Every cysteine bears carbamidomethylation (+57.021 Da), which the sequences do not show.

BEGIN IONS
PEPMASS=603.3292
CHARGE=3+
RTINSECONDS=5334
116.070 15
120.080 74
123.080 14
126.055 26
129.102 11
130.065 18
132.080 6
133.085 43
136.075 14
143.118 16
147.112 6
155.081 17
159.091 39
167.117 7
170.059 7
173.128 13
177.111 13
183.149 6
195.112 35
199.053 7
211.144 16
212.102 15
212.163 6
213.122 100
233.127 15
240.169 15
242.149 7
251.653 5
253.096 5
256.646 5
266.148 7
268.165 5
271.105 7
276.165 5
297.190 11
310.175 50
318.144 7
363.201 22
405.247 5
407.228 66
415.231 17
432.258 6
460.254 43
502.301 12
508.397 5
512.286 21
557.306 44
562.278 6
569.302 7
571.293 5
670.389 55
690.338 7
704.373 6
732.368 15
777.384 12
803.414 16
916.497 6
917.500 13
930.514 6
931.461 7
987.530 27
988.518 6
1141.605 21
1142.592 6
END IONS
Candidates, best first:
- IPPPPPAPYGPGIFPPPP (99%)
Elemental formula: C92H130N18O20; Bond coverage: 11 of 17; Protein: Submaxillary gland androgen-regulated protein 3B (SMR3B, P02814); Observed mass: 1806.966 Da; Residues the ladder does not order: I1-P2, P6-A7, P8-Y9, P11-G12, I13-F14
Assignments:
m/z 213.12: y2
m/z 120.08: Imm-F
m/z 407.23: y4
m/z 670.39: b7
m/z 310.18: y3
m/z 557.31: internal PPPPPA
m/z 460.25: internal PPPPA
m/z 195.11: y2-H2O
m/z 987.53: b10
m/z 363.20: internal PPPA
m/z 512.29: internal PGIFP
m/z 1141.61: b12
m/z 415.23: internal PGIF
m/z 155.08: internal GP
m/z 211.14: b2
m/z 116.07: y1
m/z 212.10: internal GPG
m/z 136.08: Imm-Y
m/z 502.30: b5
m/z 318.14: internal PYG
m/z 266.15: internal PPA
m/z 183.15: a2
m/z 930.51: b9
m/z 268.17: internal PGI
m/z 405.25: b4

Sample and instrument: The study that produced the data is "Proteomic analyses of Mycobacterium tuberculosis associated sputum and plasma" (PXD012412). The study covers Mycobacterium tuberculosis and Homo sapiens. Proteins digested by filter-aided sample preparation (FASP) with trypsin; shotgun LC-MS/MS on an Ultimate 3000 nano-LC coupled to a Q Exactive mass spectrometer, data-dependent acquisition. Cleavage enzyme: trypsin. Fragment spectra were generated by HCD and measured on Q Exactive.